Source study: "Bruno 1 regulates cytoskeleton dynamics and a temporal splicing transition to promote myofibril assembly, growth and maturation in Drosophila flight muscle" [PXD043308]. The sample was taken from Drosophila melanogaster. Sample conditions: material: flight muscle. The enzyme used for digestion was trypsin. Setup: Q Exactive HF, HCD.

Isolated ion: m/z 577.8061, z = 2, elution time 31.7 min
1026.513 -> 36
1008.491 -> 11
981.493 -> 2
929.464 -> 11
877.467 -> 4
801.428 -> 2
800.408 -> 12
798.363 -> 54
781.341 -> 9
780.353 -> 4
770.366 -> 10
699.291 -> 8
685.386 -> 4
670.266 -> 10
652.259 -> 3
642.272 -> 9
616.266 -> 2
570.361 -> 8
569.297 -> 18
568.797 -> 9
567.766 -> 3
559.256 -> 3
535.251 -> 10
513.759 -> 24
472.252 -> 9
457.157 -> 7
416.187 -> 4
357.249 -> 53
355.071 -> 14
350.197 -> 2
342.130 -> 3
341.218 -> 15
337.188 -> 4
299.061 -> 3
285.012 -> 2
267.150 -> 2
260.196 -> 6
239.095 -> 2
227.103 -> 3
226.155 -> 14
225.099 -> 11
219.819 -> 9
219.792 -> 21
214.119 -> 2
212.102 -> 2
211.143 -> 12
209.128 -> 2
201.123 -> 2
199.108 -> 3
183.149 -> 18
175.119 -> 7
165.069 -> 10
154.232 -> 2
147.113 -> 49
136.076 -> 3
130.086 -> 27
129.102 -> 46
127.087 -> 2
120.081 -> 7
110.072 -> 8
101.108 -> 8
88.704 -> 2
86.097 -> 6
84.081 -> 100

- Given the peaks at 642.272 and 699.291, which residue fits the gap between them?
  Peak-to-peak difference 57.019; matches glycine (G), residue mass 57.021.

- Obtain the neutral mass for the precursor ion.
  Result 1153.598 Da; calc: (m/z − 1.00728) × 2.

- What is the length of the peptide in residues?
  11 amino acid residues.

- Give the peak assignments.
  147.11  y1 +K
260.20  y2 +I
357.25  y3 +P
570.36  y6 +GGV
685.39  y7 +D
800.41  y8 +D
929.46  y9 +E
1026.51  y10 +P
513.76  y10++
226.16  b2 +KP
642.27  b6
699.29  b7 +G
798.36  b8 +V
1008.49  b10 +PI
129.10  y1-H2O
130.09  y1-NH3
209.13  b2-NH3
337.19  b3-H2O
780.35  b8-H2O
781.34  b8-NH3
101.11  a1
770.37  a8
568.80  p-H2O++
569.30  p-NH3++
183.15  int. PI-CO
199.11  int. PE-CO
211.14  int. PI
214.12  int. GGV
227.10  int. PE
342.13  int. PED
457.16  int. PEDD
84.08  imm. K-NH3
86.10  imm. L/I

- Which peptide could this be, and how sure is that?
  1. KPEDDGGVPIK 99%

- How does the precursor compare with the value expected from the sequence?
  The m/z should be 577.8062 in theory, so the error is -0.2 ppm.

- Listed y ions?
  y1, y2, y3, y6, y7, y8, y9 and y10.

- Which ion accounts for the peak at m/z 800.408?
  At m/z 800.408 the ion is y8, which denotes the last 8 residues (DDGGVPIK), charge 1+.

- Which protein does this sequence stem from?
  Bent, isoform F (bt, D1YSG0), residues 2720 to 2730; it is shared, with other genes numbering 1.